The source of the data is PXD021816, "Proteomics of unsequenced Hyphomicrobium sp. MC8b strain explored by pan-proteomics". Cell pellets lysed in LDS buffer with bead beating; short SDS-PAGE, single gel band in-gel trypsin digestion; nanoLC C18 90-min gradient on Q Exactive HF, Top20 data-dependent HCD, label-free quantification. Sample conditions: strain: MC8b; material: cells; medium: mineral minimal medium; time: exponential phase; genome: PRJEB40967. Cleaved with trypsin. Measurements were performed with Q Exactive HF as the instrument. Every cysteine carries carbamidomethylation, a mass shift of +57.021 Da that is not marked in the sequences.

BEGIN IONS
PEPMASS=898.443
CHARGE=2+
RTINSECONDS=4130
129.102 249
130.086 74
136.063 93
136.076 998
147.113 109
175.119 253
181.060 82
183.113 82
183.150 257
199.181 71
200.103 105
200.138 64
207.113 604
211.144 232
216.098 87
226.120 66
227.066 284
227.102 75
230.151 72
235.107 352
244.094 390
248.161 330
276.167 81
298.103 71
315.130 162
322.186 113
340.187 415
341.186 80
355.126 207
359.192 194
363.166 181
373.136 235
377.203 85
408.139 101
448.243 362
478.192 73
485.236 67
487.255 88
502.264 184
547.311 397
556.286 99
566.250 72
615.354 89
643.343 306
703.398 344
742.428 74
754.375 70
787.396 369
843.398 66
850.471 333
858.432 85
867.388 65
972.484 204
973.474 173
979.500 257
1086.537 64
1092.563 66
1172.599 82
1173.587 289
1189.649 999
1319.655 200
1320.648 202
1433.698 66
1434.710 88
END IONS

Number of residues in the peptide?
Peptide length = 16 residues.

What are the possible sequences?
{"YAQDEPLQ[+0.9840]FGVVAETK": "high, 99%"}

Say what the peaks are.
129.102 y1-18 | 130.086 y1-17 | 136.076 immonium Y | 147.113 y1 | 183.150 internal PL-28 | 200.103 internal AQ | 207.113 a2 | 211.144 internal PL | 216.098 internal QD-28 | 227.102 internal EP | 230.151 y2-18 | 235.107 b2 | 244.094 internal QD | 248.161 y2 | 315.130 internal AQD | 340.187 internal EPL | 355.126 internal QDE-18 | 359.192 y3-18 | 363.166 b3 | 373.136 internal QDE | 377.203 y3 | 448.243 y4 | 478.192 b4 | 487.255 internal PLQ[+0.9840]F | 547.311 y5 | 643.343 internal PLQ[+0.9840]FGV | 703.398 y7 | 850.471 y8 | 979.500 y9 | 1189.649 y11 | 1433.698 y13 | 1434.710 y13 13C

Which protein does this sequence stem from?
Dihydropteroate synthase-related protein (SAMN04488557_2998, A0A1I7NRA1, Hyphomicrobium facile), residues 429 to 444.

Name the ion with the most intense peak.
m/z 1189.649 is assigned as y11, that is, the last 11 residues (PLQFGVVAETK), charge 1+.

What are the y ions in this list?
y1, y2, y3, y4, y5, y7, y8, y9, y11 and y13.

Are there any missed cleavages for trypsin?
None.